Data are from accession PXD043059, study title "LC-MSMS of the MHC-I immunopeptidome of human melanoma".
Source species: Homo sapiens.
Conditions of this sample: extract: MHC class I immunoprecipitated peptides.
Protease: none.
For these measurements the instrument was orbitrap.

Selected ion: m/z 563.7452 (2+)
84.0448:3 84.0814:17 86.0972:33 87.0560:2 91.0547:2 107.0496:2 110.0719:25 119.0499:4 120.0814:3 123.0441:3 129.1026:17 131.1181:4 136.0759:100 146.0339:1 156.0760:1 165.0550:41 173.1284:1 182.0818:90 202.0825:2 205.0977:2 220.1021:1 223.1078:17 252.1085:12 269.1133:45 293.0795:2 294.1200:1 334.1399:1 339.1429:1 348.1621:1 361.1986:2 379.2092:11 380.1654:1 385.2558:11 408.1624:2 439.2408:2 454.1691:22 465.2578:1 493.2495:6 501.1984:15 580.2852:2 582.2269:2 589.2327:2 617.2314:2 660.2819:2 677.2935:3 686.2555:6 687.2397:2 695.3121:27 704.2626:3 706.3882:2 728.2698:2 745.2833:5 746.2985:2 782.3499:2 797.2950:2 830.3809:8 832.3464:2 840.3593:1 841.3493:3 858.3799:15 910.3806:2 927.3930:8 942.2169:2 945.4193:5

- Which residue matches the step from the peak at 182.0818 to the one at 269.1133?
  Observed 87.0315, residue mass 87.0320, matched to serine (S).

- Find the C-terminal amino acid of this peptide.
  That is tyrosine (Y).

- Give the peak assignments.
  * 84.04 = imm(Q-NH3)
* 86.10 = imm(L/I)
* 87.06 = imm(N)
* 110.07 = imm(H)
* 136.08 = imm(Y)
* 182.08 = y1
* 202.08 = internal-NS
* 252.11 = internal-HN
* 269.11 = y2
* 339.14 = internal-HNS
* 348.16 = b6++
* 361.20 = b3-H2O
* 379.21 = b3
* 380.17 = internal-QHN
* 454.17 = internal-HNSD
* 465.26 = a4
* 493.25 = b4
* 580.29 = b5
* 677.29 = b6-H2O
* 695.31 = b6
* 830.38 = a7
* 840.36 = b7-H2O
* 841.35 = b7-NH3
* 858.38 = b7
* 927.39 = b8-H2O
* 945.42 = b8

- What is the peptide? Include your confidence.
  IQHNSDYSY 99%

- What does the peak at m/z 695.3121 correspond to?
  The peak at m/z 695.3121 is the ion b6, which here means the first 6 residues (IQHNSD), charge 1+.

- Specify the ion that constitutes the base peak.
  Ion imm(Y) is the peak at m/z 136.0759: the immonium ion of tyrosine.

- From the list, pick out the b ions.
  b3, b4, b5, b6, b7 and b8.